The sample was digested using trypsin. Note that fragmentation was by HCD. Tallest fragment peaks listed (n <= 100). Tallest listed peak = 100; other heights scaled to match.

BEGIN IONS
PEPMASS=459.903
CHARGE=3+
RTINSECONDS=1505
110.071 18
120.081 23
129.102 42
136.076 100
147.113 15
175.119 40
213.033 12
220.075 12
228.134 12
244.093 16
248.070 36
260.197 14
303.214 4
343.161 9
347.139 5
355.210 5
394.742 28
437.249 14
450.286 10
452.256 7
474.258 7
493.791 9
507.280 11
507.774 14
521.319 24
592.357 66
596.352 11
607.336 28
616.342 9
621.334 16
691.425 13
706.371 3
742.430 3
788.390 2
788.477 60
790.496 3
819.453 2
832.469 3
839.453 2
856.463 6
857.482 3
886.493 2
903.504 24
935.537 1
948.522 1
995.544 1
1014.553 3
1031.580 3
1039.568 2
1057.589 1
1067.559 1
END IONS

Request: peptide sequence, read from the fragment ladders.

Precursor m/z 459.903, charge 3+, neutral mass 1376.687 Da.

y ladder, read from the C-terminal end, beginning with water plus a proton (19.018):
y1 175.119: +156.101 = R
y2 303.214: +128.095 = K
y3 450.286: +147.072 = F
y4 521.319: +71.033 = A
y5 592.357: +71.038 = A
y6 691.425: +99.068 = V
y7 788.477: +97.052 = P
y8 903.504: +115.027 = D
Delta (MH+ - last y): 474.19 = an unresolved gap

The b series goes from the N-terminus, and its starting value is a proton (1.007):
b2 248.070: +247.063 = a gap, perhaps C(+57.02) + S
b3 347.139: +99.069 = V

From b 347.139, y 903.504 and the neutral mass: 128.06 = Q

From these steps alone: [247.063]VQDPVAAFKR.

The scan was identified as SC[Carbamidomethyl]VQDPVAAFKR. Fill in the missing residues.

SC[Carbamidomethyl] weighs 247.063, for the gap of 247.063.
Total: 1376.687 Da calculated, 1376.687 Da from the precursor.

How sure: 0.99
Ions assigned: 120.081 (F immonium) | 175.119 (y1) | 220.075 (a2) | 228.134 (int(VQ)) | 244.093 (int(QD)) | 248.070 (b2) | 303.214 (y2) | 343.161 (int(VQD)) | 347.139 (b3) | 394.742 (y7^2) | 450.286 (y3) | 452.256 (y8^2) | 507.280 (y9-H2O^2) | 507.774 (y9-NH3^2) | 521.319 (y4) | 592.357 (y5) | 691.425 (y6) | 788.477 (y7) | 903.504 (y8)